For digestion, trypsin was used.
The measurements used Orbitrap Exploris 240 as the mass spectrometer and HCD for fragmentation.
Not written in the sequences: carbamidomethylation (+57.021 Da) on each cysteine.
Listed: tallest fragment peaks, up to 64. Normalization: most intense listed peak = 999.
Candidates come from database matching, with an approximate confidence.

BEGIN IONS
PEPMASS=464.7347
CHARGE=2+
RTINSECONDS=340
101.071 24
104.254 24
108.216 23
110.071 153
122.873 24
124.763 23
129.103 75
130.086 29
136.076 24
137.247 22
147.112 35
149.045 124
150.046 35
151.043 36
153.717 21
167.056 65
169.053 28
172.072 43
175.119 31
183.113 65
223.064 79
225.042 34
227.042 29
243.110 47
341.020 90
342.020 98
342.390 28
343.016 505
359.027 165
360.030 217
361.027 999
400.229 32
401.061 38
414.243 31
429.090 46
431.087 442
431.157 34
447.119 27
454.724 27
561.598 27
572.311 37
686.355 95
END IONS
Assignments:
m/z 175.119: y1 +R
m/z 414.243: y4 +AAP
m/z 572.311: y6 +GT
m/z 686.355: y7 +N
m/z 172.072: b2 +NG
m/z 243.110: b3 +A
Sequence: NGANGTAAPR
Conf.: strong
PTMs: none
Share of listed intensity explained: 7%
Bond coverage: 5 of 9
Neutral mass: 927.455 Da
Residues the ladder does not order: N1-G2, G5-T6, A7-P9